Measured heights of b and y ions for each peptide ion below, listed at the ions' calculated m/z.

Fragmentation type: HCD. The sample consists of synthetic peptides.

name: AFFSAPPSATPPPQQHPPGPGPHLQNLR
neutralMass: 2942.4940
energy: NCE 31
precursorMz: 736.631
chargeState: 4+
x: [175.1190, 219.1128, 288.2030, 366.1812, 428.2387, 439.2538, 524.2504, 530.3045, 591.6483, 593.3280, 623.9992, 641.8544, 656.3502, 718.3559, 775.0733, 807.4243, 838.4424, 886.9688, 928.4600, 935.4952, 956.9706, 984.0215, 1034.0078, 1034.5454, 1070.0640, 1088.5959, 1113.5800, 1162.1063, 1185.6487, 1282.7015, 1419.7604, 1772.9303]
rel_int: [39, 37, 1, 16, 11, 20, 11, 5, 5, 13, 15, 85, 54, 30, 6, 84, 10, 11, 2, 6, 4, 100, 2, 5, 8, 6, 9, 8, 3, 23, 4, 2]
annotation: ["y1", "b2", "y2", "b3", "y12+++", "y7++", "b5", "y4", "y16+++", "y11++", "y17+++", "y12++", "y18+++", "b7", "y22+++", "y23+++", "y15++", "y16++", "b18++", "y17++", "b19++", "y18++", "b21++", "y19++", "y20++", "y10", "y21++", "y22++", "y11", "y12", "y13", "y16"]

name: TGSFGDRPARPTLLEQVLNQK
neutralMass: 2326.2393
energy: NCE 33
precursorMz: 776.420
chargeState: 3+
x: [147.1128, 159.0764, 275.1714, 389.2143, 502.2984, 523.2623, 735.3966, 799.9179, 863.9472, 889.4163, 913.4814, 970.0234, 971.5520, 1027.0449, 1091.0742]
rel_int: [29, 5, 17, 29, 9, 16, 18, 47, 71, 100, 71, 78, 8, 69, 17]
annotation: ["y1", "b2", "y2", "y3", "y4", "b10++", "b14++", "b15++", "b16++", "b9", "b17++", "b18++", "y8", "b19++", "b20++"]

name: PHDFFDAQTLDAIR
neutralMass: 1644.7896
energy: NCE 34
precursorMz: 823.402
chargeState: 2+
x: [175.1190, 235.1190, 288.2030, 350.1459, 359.2401, 688.3988, 759.3097, 816.4574, 887.4945, 1002.5214, 1149.5898, 1296.6583, 1411.6852]
rel_int: [100, 68, 19, 15, 18, 12, 12, 11, 26, 17, 30, 37, 68]
annotation: ["y1", "b2", "y2", "b3", "y3", "y6", "b6", "y7", "y8", "y9", "y10", "y11", "y12"]